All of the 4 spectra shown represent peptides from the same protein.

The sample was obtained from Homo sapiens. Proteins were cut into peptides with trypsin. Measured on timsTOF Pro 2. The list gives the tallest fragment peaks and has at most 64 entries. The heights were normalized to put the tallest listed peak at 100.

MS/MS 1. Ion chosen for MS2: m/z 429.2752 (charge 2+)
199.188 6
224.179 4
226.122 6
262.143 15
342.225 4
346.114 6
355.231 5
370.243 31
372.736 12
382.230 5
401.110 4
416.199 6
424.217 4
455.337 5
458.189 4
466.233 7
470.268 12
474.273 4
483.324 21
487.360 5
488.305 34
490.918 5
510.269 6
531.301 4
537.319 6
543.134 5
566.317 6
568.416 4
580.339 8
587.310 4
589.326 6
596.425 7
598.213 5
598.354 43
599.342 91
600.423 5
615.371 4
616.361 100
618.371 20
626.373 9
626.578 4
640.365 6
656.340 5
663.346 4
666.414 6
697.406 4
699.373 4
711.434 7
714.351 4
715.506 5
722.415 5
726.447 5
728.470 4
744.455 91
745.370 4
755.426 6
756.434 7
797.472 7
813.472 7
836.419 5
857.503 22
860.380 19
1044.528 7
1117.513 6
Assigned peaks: {"488.31": "y_4", "616.36": "y_5", "744.46": "y_6", "372.74": "y_6^2+", "370.24": "b_3", "483.32": "b_4", "711.43": "b_6", "598.35": "y_5-18", "599.34": "y_5-17", "726.45": "y_6-18", "355.23": "QLI internal"}
Proposed peptide: LKQLIDK
Probability correct: 99%

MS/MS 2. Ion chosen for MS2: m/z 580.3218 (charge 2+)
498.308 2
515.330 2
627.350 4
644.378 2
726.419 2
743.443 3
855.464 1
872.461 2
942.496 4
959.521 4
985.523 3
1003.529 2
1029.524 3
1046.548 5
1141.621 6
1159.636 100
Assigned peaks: {"644.38": "y_5", "743.44": "y_6", "959.52": "y_8", "1046.55": "y_9", "985.52": "b_9", "498.31": "y_4-17", "627.35": "y_5-17", "726.42": "y_6-17", "855.46": "y_7-17", "942.50": "y_8-17", "1029.52": "y_9-17", "1159.64": "p"}
Proposed peptide: LSSEVEALRR
Probability correct: 99%

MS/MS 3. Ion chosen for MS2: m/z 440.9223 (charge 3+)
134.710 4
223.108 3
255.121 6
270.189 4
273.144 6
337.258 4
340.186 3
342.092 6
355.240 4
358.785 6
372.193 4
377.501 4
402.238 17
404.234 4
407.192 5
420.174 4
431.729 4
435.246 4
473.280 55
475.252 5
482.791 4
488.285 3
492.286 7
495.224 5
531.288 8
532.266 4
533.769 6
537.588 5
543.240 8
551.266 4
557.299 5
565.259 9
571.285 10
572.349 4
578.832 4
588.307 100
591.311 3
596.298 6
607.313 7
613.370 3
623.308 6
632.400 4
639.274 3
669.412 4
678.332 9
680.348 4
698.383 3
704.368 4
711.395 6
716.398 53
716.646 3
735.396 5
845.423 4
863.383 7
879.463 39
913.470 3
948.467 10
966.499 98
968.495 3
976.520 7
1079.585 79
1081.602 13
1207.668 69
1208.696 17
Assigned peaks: {"402.24": "y_3", "473.28": "y_4", "588.31": "y_5", "716.40": "y_6", "879.46": "y_7", "966.50": "y_8", "1079.59": "y_9", "1207.67": "y_10", "571.29": "y_5-17", "698.38": "y_6-18", "431.73": "y_7-17^2+", "948.47": "y_8-18", "531.29": "y_9-18^2+", "337.26": "b_3-18", "435.25": "p-17^3+", "407.19": "YKD internal"}
Proposed peptide: LKISYKDAINR
Probability correct: 99%

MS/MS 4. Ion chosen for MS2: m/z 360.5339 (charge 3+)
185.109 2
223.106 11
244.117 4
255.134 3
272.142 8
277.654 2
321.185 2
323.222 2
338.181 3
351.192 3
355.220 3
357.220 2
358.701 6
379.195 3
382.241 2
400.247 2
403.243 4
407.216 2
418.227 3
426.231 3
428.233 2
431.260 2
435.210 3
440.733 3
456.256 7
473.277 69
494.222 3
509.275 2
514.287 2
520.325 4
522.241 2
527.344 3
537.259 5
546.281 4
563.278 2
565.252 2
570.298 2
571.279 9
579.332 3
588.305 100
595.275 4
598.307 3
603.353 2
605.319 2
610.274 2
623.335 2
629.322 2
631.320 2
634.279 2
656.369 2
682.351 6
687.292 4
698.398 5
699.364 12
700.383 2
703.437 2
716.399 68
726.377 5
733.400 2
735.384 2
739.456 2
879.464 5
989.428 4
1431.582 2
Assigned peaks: {"473.28": "y_4", "588.31": "y_5", "716.40": "y_6", "358.70": "y_6^2+", "879.46": "y_7", "456.26": "y_4-17", "570.30": "y_5-18", "571.28": "y_5-17", "698.40": "y_6-18", "699.36": "y_6-17", "379.20": "SYK internal", "494.22": "SYKD internal"}
Proposed peptide: ISYKDAINR
Probability correct: 99%

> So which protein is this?
Desmoplakin (DSP, P15924).